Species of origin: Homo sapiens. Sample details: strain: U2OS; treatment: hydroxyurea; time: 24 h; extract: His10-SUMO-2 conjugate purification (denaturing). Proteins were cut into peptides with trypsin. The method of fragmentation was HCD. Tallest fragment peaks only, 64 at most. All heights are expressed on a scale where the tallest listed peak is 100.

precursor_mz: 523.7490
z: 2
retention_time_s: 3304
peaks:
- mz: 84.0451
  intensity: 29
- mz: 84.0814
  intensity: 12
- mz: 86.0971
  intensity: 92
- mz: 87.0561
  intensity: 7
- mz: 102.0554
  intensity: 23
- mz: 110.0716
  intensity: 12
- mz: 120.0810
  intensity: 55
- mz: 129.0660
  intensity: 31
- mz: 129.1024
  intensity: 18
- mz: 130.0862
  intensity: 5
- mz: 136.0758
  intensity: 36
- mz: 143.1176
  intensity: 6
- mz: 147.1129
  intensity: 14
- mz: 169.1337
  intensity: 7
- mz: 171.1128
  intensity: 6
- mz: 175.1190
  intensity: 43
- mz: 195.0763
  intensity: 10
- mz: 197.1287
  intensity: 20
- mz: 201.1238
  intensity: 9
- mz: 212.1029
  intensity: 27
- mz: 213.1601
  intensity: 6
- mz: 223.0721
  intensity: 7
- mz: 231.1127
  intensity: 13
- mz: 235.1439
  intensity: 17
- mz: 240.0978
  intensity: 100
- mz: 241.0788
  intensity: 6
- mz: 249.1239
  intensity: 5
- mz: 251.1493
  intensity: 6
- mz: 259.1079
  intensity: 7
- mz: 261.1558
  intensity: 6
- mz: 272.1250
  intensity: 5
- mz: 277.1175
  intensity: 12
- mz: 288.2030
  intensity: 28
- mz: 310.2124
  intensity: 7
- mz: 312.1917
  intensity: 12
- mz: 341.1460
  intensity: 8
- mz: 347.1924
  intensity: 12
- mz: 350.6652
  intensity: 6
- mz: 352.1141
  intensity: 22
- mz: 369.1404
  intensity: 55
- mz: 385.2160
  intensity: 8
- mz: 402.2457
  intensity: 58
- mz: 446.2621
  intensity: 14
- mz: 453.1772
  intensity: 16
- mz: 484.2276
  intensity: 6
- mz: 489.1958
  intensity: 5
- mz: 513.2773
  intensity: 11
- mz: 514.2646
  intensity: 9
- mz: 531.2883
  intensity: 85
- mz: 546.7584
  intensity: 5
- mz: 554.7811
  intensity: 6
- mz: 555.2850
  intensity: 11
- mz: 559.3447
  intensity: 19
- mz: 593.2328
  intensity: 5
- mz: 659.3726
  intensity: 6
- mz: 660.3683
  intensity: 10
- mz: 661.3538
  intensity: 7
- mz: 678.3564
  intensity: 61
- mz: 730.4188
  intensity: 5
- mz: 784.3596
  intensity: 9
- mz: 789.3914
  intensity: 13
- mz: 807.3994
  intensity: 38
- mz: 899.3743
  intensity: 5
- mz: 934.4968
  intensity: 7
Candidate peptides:
* (pyro)-QQEFENIR [confident, 99%]
PTMs: cyclisation to pyroglutamate on the N-terminus
Chemical formula: C45H67N13O16
Theoretical neutral mass: 1045.4829 Da
From protein: DNA endonuclease RBBP8 (RBBP8, Q99708)
Position in protein: 103-110
Precursor neutral mass: 1045.483 Da
Order taken from the database: Q1-Q2
Annotated peaks:
| m/z | ion |
|---|---|
| 84.0451 | a1 |
| 86.0971 | imm L/I |
| 87.0561 | imm N |
| 102.0554 | imm E |
| 120.0810 | imm F |
| 175.1190 | y1 |
| 212.1029 | a2 |
| 223.0721 | b2-NH3 |
| 240.0978 | b2 |
| 249.1239 | internal EF-CO |
| 259.1079 | internal EF-H2O |
| 277.1175 | internal EF |
| 288.2030 | y2 |
| 341.1460 | a3 |
| 352.1141 | b3-NH3 |
| 369.1404 | b3 |
| 385.2160 | y3-NH3 |
| 402.2457 | y3 |
| 513.2773 | y4-H2O |
| 514.2646 | y4-NH3 |
| 531.2883 | y4 |
| 678.3564 | y5 |
| 789.3914 | y6-H2O |
| 807.3994 | y6 |